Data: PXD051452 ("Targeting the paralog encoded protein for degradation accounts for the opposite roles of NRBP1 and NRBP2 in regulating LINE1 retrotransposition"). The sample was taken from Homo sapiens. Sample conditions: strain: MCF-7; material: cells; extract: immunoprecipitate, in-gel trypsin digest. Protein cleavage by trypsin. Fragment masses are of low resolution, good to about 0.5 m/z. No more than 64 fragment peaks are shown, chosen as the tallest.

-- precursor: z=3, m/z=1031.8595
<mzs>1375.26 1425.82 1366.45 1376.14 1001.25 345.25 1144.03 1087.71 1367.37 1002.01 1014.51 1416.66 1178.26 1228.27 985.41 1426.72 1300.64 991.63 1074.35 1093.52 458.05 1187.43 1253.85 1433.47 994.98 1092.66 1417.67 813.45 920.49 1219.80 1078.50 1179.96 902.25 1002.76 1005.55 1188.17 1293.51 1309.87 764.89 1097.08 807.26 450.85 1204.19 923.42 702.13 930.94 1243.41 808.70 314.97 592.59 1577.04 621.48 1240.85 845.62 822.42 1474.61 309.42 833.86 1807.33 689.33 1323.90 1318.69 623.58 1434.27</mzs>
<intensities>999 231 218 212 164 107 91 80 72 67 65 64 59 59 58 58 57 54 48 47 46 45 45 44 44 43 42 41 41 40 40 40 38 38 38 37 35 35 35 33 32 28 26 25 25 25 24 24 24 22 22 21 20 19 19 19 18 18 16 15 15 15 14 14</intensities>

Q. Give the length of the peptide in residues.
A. Peptide length = 28 residues.

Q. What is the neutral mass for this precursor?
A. Take the m/z, subtract 1.00728, multiply what remains by 3, and you get 3092.557 Da.

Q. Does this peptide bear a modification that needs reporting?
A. No modifications to list.

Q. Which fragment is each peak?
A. y3+ 345.25; y5+ 621.48; y7+ 807.26; y8+ 920.49; y9+ 991.63; y10+ 1092.66; b4+ 458.05; b11+ 1318.69; b16++ 923.42; b18++ 1001.25; b20++ 1087.71; b21++ 1144.03; b22++ 1187.43; b26++ 1425.82; b11-H2O+ 1300.64; b20-H2O++ 1078.50; y25-H2O++ or b25-H2O++ 1366.45; y25++ or b25++ 1375.26

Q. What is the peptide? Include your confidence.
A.
1. DNDLLVSELYRDPAEDGVTALSVYLTPK	0.98

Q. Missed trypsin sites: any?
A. No cut occurred after R11, so the count is 1.